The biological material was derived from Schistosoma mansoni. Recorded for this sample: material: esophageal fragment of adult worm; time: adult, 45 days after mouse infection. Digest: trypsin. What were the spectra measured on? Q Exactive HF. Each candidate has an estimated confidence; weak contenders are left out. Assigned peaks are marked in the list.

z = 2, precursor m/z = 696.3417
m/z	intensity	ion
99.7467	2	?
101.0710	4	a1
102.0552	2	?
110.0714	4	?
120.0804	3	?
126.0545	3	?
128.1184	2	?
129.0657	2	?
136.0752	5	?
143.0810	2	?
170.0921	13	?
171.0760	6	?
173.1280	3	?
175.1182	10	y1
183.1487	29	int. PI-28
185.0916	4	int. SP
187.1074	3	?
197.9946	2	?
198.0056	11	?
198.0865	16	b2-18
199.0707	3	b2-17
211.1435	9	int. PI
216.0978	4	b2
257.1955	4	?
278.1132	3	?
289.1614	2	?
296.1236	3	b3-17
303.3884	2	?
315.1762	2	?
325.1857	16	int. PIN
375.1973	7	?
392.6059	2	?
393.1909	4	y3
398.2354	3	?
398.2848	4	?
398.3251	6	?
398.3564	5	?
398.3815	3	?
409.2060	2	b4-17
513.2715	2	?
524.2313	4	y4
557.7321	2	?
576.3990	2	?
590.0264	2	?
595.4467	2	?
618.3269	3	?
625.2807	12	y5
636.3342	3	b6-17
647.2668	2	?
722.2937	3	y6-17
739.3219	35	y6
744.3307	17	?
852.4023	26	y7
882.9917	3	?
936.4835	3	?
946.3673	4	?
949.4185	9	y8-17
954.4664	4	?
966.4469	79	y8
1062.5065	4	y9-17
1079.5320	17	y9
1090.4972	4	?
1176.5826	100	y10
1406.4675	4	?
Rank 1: QSPINLNTMSMR - 0.99
Modified residues: none
Theoretical neutral mass: 1390.6697 Da
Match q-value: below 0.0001
Protein: carbonic anhydrase (G4VP62)
Species: Schistosoma mansoni
Order not fixed by the main ion series: Q1-S2, S10-M11